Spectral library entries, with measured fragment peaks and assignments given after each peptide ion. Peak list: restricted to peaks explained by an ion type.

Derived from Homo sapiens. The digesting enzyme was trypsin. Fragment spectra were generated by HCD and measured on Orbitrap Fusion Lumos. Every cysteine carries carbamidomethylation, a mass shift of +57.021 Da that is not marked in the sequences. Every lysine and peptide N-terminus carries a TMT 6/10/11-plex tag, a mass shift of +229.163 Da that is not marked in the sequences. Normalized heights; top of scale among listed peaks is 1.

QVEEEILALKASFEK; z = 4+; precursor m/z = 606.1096
120.080 <0.21>[imm F] 230.170 <0.38>[whole tag] 241.083 <0.05>[int EE-H2O]
259.093 <0.07>[int EE] 358.229 <0.06>[b1] 376.276 <0.31>[y1]
429.301 <0.04>[a2] 457.298 <0.14>[b2] 471.348 <0.07>[int LK]
505.319 <0.20>[y2] 542.386 <0.18>[int ALK] 584.362 <0.26>[y6^2]
586.342 <0.17>[b3] 640.903 <0.37>[y7^2] 652.387 <0.21>[y3]
655.474 <0.05>[int LALK] 676.422 <0.50>[y8^2] 715.383 <0.25>[b4]
732.962 <0.34>[y9^2] 733.465 <0.34>[y9^2 isotope] 739.419 <0.14>[y4]
789.502 <0.06>[y10^2] 810.455 <0.18>[y5] 816.432 <0.08>[a5]
844.425 <1.00>[b5] 957.508 <0.41>[b6] 1070.599 <0.05>[b7]
1141.636 <0.04>[b8]
ID confidence: almost certain, 99%

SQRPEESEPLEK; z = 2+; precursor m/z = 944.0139
230.170 <0.41>[whole tag] 376.275 <0.33>[y1] 505.313 <0.10>[y2]
584.335 <0.09>[b3-NH3] 601.357 <0.13>[b3] 715.453 <0.43>[y4]
827.453 <0.19>[b5] 844.491 <0.17>[y5] 935.007 <0.63>[precursor-H2O^2]
935.501 <1.00>[precursor-NH3^2] 956.507 <0.10>[b6] 1060.576 <0.17>[y7]
1172.569 <0.29>[b8] 1286.672 <0.18>[y9]
ID confidence: almost certain, 99%

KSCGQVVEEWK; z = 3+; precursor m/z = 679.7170
133.043 <0.12>[imm C(cam)] 230.170 <0.31>[whole tag] 376.276 <0.67>[y1]
446.257 <0.05>[b4^2] 460.256 <0.09>[y5^2] 509.788 <0.05>[y6^2]
510.289 <0.06>[b5^2] 820.443 <0.05>[y4] 834.482 <0.06>[b3]
901.483 <0.05>[y5-H2O] 919.500 <1.00>[y5] 1018.567 <0.48>[y6]
1019.571 <0.50>[b5]
ID confidence: highly likely, 95%

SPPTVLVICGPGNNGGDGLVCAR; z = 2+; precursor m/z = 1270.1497
175.118 <0.12>[y1] 230.170 <0.50>[whole tag] 289.207 <0.25>[a1]
296.161 <0.07>[int PPT] 317.202 <0.67>[b1] 389.163 <0.10>[y3-NH3]
395.229 <0.21>[int PPTV] 406.181 <0.06>[y3] 508.313 <0.26>[int PPTVL]
584.361 <0.08>[a4] 607.380 <0.26>[int PPTVLV] 612.355 <0.24>[b4]
675.361 <1.00>[y6] 683.428 <0.17>[a5] 711.424 <0.30>[b5]
796.510 <0.08>[a6] 824.506 <0.45>[b6] 904.433 <0.11>[y9]
923.577 <0.48>[b7] 1018.478 <0.09>[y10] 1036.664 <0.21>[b8]
1103.056 <0.07>[y22-H2O^2] 1112.053 <0.80>[y22^2] 1115.507 <0.07>[y11-NH3]
1196.698 <0.11>[b9] 1253.698 <0.07>[b10] 1261.147 <0.11>[precursor-H2O^2]
1286.586 <0.20>[y13] 1343.612 <0.31>[y14] 1503.639 <0.31>[y15]
1616.721 <0.26>[y16] 1715.800 <0.07>[y17]
ID confidence: almost certain, 99%